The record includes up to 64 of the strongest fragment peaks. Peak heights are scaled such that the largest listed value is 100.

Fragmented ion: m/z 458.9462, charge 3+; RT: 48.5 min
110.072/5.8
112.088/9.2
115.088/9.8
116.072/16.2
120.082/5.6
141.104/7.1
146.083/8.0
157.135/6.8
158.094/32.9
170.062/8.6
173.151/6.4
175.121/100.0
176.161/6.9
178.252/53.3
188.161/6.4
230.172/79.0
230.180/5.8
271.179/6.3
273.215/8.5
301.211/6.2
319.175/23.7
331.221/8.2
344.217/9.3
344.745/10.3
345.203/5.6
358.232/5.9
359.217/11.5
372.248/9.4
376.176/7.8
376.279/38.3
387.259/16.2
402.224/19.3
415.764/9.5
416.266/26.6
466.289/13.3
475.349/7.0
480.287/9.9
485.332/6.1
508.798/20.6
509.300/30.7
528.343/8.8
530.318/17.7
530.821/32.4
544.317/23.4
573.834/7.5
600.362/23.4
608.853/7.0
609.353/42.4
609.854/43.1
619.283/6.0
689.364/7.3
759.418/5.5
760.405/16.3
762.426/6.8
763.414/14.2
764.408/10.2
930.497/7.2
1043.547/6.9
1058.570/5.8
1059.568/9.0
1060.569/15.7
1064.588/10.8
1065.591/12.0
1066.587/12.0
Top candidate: [+229.1629]-EK[+229.1629]NEGALR
How sure: very high
Mass error: +9.8 ppm | Explained intensity: 33% | Bond coverage: 6 of 7 | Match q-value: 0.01 | Taxon: Desulfitobacterium hafniense | Observed mass: 1373.817 Da | Order not shown by the fragments: K2-N3
Ions assigned: 175.12 y1 +R; 416.27 y4 +GAL; 359.22 b1 +[+229.1629]-E; 415.76 b3++ +K[+229.1629]N; 480.29 b4++ +E; 508.80 b5++ +G; 544.32 b6++ +A; 158.09 y1-NH3; 271.18 y2-NH3; 331.22 a1; 112.09 R-NH3 immonium; 230.17 whole tag

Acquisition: Species: Desulfitobacterium hafniense DCB-2. Cell pellets sonicated, SDS-solubilised, FASP digestion with Lys-C/trypsin, TMT10plex labelling, pooled, OFF-Gel fractionation into 12 fractions; nano RP C18 LC on Orbitrap Fusion Lumos, top-speed DDA with HCD. Sample conditions: strain: DCB-2; material: cells; extract: OFF-Gel peptide fraction; fraction: 06. Proteins were digested with trypsin. Instrument: Orbitrap Fusion Lumos; fragmentation: HCD.